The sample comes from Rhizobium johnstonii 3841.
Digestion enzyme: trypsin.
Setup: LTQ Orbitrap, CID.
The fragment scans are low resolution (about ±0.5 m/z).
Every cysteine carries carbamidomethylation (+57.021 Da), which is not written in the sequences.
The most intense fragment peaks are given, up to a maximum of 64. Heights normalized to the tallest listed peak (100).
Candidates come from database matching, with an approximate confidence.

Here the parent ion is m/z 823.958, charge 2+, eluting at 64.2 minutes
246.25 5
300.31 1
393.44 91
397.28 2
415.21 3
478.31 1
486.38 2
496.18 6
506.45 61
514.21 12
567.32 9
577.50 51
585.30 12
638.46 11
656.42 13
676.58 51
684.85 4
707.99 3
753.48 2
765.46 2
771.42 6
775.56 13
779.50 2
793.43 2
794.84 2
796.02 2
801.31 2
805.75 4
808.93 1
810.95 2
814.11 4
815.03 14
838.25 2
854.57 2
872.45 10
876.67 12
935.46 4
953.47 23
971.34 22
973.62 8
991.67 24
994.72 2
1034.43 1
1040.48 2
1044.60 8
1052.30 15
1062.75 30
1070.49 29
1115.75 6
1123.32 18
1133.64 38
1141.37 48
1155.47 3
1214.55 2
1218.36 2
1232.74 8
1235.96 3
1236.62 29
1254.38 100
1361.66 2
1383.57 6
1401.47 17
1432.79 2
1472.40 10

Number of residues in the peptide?
Number of residues: 16.

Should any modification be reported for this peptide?
None to report.

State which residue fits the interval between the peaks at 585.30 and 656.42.
Between the peaks lies a gap of 71.12, matching alanine (A), for which the residue mass is 71.04.

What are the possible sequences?
TLAEVAADTVVAIFAR
Probability correct: 0.99
Close rivals: nothing close

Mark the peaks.
246.25 (y2) | 393.44 (y3) | 415.21 (b4) | 486.38 (a5) | 506.45 (y4) | 514.21 (b5) | 567.32 (b6-H2O or y11^2) | 577.50 (y5) | 585.30 (b6) | 638.46 (b7-H2O) | 656.42 (b7) | 676.58 (y6) | 707.99 (y14-H2O^2) | 771.42 (b8) | 775.56 (y7) | 815.03 (parent-H2O^2) | 872.45 (b9) | 876.67 (y8) | 953.47 (b10-H2O) | 971.34 (b10) | 973.62 (y9-H2O) | 991.67 (y9) | 1044.60 (y10-H2O) | 1062.75 (y10) | 1070.49 (b11) | 1115.75 (y11-H2O) | 1133.64 (y11) | 1141.37 (b12) | 1214.55 (y12-H2O) | 1232.74 (y12) | 1236.62 (b13-H2O) | 1361.66 (y13) | 1383.57 (b14-H2O)

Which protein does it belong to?
FixA electron transfer protein (fixA, Q1M7V4), residues 254 to 269.

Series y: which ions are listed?
y2, y3, y4, y5, y6, y7, y8, y9, y10, y11, y12 and y13.

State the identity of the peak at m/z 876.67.
m/z 876.67 is y8: the last 8 residues (TVVAIFAR), charge 1+.

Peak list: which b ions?
b4, b5, b6, b7, b8, b9, b10, b11 and b12.